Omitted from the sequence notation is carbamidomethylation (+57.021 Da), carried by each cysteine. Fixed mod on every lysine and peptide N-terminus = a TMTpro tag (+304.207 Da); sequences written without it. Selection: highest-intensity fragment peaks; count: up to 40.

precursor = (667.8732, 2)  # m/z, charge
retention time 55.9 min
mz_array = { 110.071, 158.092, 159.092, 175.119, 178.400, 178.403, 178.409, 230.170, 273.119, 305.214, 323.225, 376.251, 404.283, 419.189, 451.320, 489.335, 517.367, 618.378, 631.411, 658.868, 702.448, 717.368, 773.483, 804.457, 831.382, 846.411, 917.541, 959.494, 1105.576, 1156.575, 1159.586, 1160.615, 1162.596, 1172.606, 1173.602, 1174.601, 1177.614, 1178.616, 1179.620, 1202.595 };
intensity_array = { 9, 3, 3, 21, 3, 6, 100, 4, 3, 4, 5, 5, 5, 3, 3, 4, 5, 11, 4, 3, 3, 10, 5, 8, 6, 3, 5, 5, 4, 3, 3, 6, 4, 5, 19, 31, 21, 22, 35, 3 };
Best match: ALEWLGADR
Conf.: 0.99
Calculated mass: 1333.7315 Da
Share of listed intensity explained: 22%
Order not fixed by the main ion series: G6-D8
Peak assignments: 175.119 y1; 717.368 y6; 846.411 y7; 959.494 y8; 376.251 b1; 489.335 b2; 618.378 b3; 804.457 b4; 917.541 b5; 158.092 y1-NH3; 273.119 y2-NH3; 658.868 p-H2O++; 159.092 imm. W; 305.214 whole tag

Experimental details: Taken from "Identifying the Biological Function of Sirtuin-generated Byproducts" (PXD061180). Sample organism: Homo sapiens. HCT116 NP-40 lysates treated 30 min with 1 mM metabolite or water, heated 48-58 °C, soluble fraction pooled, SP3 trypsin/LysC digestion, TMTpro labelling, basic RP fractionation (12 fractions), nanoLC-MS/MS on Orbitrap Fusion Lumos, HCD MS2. Sample details: strain: HCT116; material: cell lysate; extract: soluble fraction after 48-58 °C heat gradient; multiplexed treatments: water control, O-acetyl-ADP-ribose, ADP-ribose, nicotinamide, NAD, AMP (1 mM each). The enzyme used for digestion was trypsin. Fragment spectra were generated by HCD and measured on Orbitrap Fusion Lumos.